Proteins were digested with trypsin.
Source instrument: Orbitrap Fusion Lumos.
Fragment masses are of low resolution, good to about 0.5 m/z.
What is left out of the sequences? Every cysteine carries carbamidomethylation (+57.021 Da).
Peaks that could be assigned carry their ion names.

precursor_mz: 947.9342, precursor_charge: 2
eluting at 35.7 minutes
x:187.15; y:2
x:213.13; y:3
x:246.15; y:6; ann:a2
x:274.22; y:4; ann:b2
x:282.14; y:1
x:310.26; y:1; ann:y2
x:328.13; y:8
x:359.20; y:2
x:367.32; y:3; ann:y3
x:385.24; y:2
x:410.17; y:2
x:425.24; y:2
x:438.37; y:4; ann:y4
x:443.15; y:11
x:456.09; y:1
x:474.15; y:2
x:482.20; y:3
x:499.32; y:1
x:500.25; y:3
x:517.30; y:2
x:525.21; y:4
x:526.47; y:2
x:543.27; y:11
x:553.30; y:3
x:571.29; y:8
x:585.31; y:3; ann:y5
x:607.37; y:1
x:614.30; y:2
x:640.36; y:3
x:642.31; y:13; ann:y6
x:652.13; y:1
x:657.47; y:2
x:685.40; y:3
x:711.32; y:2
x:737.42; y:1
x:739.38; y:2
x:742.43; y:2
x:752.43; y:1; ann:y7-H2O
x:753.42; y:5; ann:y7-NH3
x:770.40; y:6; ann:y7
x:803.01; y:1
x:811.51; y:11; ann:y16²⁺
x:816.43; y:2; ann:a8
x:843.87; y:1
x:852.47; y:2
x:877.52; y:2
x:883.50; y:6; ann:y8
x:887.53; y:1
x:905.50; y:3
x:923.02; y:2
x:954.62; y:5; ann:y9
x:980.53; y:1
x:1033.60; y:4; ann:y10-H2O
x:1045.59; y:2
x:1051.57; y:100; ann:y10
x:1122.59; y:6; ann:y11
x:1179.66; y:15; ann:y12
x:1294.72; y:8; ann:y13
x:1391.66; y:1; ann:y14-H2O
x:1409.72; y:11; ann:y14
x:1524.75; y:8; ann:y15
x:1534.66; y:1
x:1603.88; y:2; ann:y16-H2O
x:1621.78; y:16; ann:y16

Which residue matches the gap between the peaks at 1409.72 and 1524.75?
Spacing 115.03 -> aspartate (D), residue mass 115.03.

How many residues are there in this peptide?
Length: 18 residues.

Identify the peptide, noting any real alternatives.
- SWPDDDGAPALQGFAGYK | near certain, 99%

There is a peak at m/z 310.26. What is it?
It is y2 at m/z 310.26: the last 2 residues (YK), charge 1+.

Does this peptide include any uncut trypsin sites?
No, none.

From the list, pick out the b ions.
b2.